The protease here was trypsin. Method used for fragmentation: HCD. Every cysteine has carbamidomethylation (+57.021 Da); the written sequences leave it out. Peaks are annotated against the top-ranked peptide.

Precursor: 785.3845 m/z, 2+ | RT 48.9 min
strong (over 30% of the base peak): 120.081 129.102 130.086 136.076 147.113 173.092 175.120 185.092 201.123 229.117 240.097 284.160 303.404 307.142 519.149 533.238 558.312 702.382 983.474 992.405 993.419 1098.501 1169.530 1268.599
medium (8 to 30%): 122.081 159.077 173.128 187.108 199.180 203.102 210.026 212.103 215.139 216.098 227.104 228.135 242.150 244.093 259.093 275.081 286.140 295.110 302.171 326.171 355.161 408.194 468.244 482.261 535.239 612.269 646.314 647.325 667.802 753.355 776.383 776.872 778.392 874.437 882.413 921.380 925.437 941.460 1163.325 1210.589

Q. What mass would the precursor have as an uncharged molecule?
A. 1568.754 Da [(m/z − 1.00728) × 2].

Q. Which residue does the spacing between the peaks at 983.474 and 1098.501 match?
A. The spacing of 115.027 matches aspartate (D), whose residue mass is 115.027.

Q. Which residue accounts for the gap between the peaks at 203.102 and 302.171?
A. The spacing comes out at 99.069. That corresponds to valine (V), residue mass 99.068.

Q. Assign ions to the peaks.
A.
147.113	y1
882.413	y8
983.474	y9
1098.501	y10
1169.530	y11
1268.599	y12
203.102	b2
302.171	b3
129.102	y1-H2O
130.086	y1-NH3
185.092	b2-H2O
284.160	b3-H2O
776.383	precursor-H2O++
776.872	precursor-NH3++
286.140	int VAD
120.081	imm. F

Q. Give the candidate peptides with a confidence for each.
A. TTVVADTGDFESISK (prob. 99%)